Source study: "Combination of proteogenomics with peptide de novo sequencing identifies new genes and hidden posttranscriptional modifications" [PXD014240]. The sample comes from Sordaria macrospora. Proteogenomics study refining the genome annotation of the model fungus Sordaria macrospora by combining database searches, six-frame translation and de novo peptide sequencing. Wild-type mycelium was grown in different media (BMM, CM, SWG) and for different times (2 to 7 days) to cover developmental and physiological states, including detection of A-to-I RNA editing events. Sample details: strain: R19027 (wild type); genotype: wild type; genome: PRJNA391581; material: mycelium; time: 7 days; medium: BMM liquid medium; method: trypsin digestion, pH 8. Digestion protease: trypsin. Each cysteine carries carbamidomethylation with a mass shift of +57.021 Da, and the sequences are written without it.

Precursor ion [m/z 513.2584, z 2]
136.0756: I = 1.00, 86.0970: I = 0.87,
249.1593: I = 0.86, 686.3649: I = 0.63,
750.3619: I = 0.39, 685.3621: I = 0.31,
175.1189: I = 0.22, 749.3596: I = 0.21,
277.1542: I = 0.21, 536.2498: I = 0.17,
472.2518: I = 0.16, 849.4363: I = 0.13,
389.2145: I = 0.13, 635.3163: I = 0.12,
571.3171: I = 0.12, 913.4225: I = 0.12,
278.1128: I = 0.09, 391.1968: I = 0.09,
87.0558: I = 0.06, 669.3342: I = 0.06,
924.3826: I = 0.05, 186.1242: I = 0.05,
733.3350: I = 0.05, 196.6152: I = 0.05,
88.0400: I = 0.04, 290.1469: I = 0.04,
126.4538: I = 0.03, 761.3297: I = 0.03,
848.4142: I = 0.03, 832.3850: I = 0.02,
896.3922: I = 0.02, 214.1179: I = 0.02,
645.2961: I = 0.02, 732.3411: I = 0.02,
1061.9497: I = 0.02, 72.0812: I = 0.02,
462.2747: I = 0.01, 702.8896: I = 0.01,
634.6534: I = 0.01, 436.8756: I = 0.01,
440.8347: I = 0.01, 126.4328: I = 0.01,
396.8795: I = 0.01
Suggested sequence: LYNVM[Oxidation]VDR (0.99)
Calculated monoisotopic mass: 1024.5012 Da
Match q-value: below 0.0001
Organism: Sordaria macrospora
Neutral mass: 1024.502 Da
Order not shown by the fragments: L1-Y2
What each peak is:
imm(V) 72.0812
imm(L/I) 86.0970
imm(N) 87.0558
imm(D) 88.0400
imm(Y) 136.0756
y1 175.1189
internal NV-CO 186.1242
internal NV 214.1179
a2 249.1593
b2 277.1542
internal YN 278.1128
y2 290.1469
y3 389.2145
b3 391.1968
b4-H2O 472.2518
y4 536.2498
y5-CH4SO 571.3171
y5 635.3163
y6-CH4SO 685.3621
y6 749.3596